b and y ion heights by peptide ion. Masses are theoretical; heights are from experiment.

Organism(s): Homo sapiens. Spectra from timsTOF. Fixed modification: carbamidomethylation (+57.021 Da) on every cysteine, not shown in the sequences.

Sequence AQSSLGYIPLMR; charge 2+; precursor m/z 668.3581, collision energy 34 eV
<pre>
200.103 395 [b2]
287.135 458 [b3]
306.159 315 [y2]
374.167 243 [b4]
487.251 458 [b5]
516.296 642 [y4]
544.273 298 [b6]
629.380 365 [y5]
707.336 180 [b7]
792.444 311 [y6]
820.420 260 [b8]
849.465 999 [y7]
917.473 281 [b9]
962.549 260 [y8]
1049.581 306 [y9]
1136.613 432 [y10]
</pre>

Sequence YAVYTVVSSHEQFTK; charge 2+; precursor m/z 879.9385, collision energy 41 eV
<pre>
235.108 640 [b2]
334.176 489 [b3]
395.229 586 [y3]
598.287 695 [b5]
652.330 662 [y5]
697.356 771 [b6]
789.389 815 [y6]
876.421 999 [y7]
963.453 793 [y8]
1062.521 456 [y9]
1161.590 684 [y10]
1262.638 445 [y11]
1425.701 337 [y12]
</pre>

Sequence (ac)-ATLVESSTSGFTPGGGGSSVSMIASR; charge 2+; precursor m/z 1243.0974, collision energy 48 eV
<pre>
333.188 768 [y3]
427.255 999 [b4]
556.298 538 [b5]
577.313 336 [y5]
643.330 451 [b6]
763.413 375 [y7]
831.409 692 [b8]
1108.542 528 [y12]
1122.531 739 [b11]
1223.579 643 [b12]
1262.616 259 [y14]
1363.663 624 [y15]
1567.753 480 [y17]
</pre>

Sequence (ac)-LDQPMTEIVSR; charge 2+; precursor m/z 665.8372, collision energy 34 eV
<pre>
262.151 411 [y2]
271.129 354 [b2]
361.219 390 [y3]
399.187 280 [b3]
474.303 300 [y4]
603.346 551 [y5]
627.281 218 [b5]
704.394 185 [y6]
835.434 374 [y7]
932.487 999 [y8]
1060.546 296 [y9]
1069.523 119 [b9]
1175.573 144 [y10]
</pre>

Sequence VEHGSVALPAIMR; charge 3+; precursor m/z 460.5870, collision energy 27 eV
<pre>
294.170 140 [y5++]
306.159 46 [y2]
366.177 63 [b3]
419.243 129 [y3]
423.199 35 [b4]
490.281 338 [y4]
510.231 82 [b5]
587.333 999 [y5]
609.299 50 [b6]
680.336 600 [b7]
700.417 53 [y6]
771.455 34 [y7]
793.420 34 [b8]
870.523 16 [y8]
</pre>

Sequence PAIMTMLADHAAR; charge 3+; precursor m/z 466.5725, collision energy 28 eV
<pre>
246.156 527 [y2]
317.193 398 [y3]
413.222 343 [b4]
454.252 827 [y4]
493.248 999 [y9++]
514.269 607 [b5]
569.279 368 [y5]
640.316 821 [y6]
645.310 527 [b6]
753.400 595 [y7]
884.441 429 [y8]
985.488 368 [y9]
1116.529 484 [y10]
</pre>

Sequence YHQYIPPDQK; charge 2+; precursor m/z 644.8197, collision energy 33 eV
<pre>
301.130 458 [b2]
429.188 999 [b3]
487.251 257 [y4]
584.304 416 [y5]
697.388 305 [y6]
860.451 250 [y7]
988.510 264 [y8]
1142.526 215 [b9]
</pre>

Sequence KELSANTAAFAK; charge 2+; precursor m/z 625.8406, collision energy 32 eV
<pre>
365.218 608 [y3]
371.229 579 [b3]
507.293 775 [y5]
529.298 492 [b5]
608.340 456 [y6]
643.341 601 [b6]
722.383 717 [y7]
744.389 586 [b7]
793.420 434 [y8]
815.426 319 [b8]
880.452 999 [y9]
886.463 246 [b9]
993.536 775 [y10]
1033.531 369 [b10]
1104.568 789 [b11]
1122.579 319 [y11]
</pre>

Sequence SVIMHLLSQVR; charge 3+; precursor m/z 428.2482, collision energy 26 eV
<pre>
402.246 374 [y3]
426.756 999 [y7++]
489.278 385 [y4]
492.276 519 [y8++]
548.818 956 [y9++]
602.362 555 [y5]
681.375 275 [b6]
715.446 456 [y6]
852.505 315 [y7]
983.545 224 [y8]
</pre>

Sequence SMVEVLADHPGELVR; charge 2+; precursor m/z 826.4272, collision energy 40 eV
<pre>
219.080 437 [b2]
274.187 321 [y2]
318.148 339 [b3]
447.191 311 [b4]
546.259 437 [b5]
573.336 344 [y5]
659.343 367 [b6]
670.388 502 [y6]
730.380 172 [b7]
807.447 711 [y7]
845.407 125 [b8]
922.474 455 [y8]
982.466 144 [b9]
993.511 999 [y9]
1079.519 302 [b10]
1106.595 446 [y10]
1136.541 362 [b11]
1205.664 251 [y11]
1334.706 288 [y12]
1433.775 177 [y13]
1477.736 390 [b14]
</pre>

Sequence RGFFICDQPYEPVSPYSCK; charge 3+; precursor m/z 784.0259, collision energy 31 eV
<pre>
307.143 175 [y2]
327.649 536 [y5++]
371.165 315 [y6++]
391.194 375 [b6++]
394.175 368 [y3]
469.226 999 [y8++]
508.267 137 [b4]
512.737 484 [b8++]
533.747 529 [y9++]
561.263 477 [b9++]
621.351 477 [b5]
642.795 449 [b10++]
654.292 558 [y5]
663.805 340 [y11++]
707.316 785 [b11++]
727.835 196 [y12++]
741.324 256 [y6]
755.843 203 [b12++]
781.381 217 [b6]
805.377 403 [b13++]
840.392 270 [y7]
848.893 273 [b14++]
865.363 568 [y14++]
896.408 182 [b7]
897.419 154 [b15++]
937.445 638 [y8]
1024.467 806 [b8]
1066.487 189 [y9]
1121.520 102 [b9]
1229.551 270 [y10]
1284.583 161 [b10]
1326.604 116 [y11]
1413.626 116 [b11]
</pre>

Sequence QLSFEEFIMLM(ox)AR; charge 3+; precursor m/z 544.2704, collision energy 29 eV
<pre>
506.276 653 [y4]
605.293 490 [b5]
637.316 999 [y5]
734.336 701 [b6]
750.400 759 [y6]
881.404 596 [b7]
897.469 519 [y7]
</pre>

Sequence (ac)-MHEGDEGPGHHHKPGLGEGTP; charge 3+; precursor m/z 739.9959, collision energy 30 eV
<pre>
440.160 378 [b3]
545.206 999 [b10++]
612.208 774 [b5]
710.858 810 [y14++]
727.362 900 [y8]
739.368 639 [y15++]
741.251 351 [b6]
879.892 774 [b16++]
889.914 603 [y18++]
954.435 243 [y19++]
972.924 396 [b18++]
</pre>